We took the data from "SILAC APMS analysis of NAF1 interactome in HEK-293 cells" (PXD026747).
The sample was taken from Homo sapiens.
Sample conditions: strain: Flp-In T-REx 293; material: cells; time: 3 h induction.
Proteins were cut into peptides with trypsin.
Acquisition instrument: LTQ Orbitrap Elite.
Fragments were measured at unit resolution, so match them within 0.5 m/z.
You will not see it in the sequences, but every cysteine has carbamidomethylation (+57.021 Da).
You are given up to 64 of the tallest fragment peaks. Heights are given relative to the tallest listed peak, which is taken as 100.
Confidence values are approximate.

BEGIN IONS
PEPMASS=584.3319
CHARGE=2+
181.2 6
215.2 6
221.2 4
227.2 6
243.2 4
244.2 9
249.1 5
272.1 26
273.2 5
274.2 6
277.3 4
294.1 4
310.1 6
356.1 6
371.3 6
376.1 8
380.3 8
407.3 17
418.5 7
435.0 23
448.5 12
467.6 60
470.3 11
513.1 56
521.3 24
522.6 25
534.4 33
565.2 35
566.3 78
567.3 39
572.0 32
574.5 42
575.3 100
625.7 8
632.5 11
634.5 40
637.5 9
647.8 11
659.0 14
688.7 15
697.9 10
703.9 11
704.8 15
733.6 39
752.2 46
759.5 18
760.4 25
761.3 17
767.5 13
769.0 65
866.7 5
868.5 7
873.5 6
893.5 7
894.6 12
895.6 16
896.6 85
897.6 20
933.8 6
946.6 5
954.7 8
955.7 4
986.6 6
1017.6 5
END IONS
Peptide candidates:
1. DGVYVLDLAAK[Label:2H(4)] (confidence 99%)
Modifications: a SILAC label on K11
Formula: C53H82[2H]4N12O17
Error: +0.6 ppm
Explained intensity: 33%
Cleavages seen: 6 of 10
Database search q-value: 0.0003
Precursor neutral mass: 1166.649 Da
Order not shown by the fragments: D1-V3, D7-A9
Peak identities: 244.2 (a3) | 272.1 (b3) | 407.3 (a4) | 435.0 (b4) | 521.3 (y5) | 534.4 (b5) | 575.3 (prec-H2O 2+) | 634.5 (y6) | 733.6 (y7) | 896.6 (y8) | 897.6 (y8 13C) | 946.6 (b9) | 1017.6 (b10)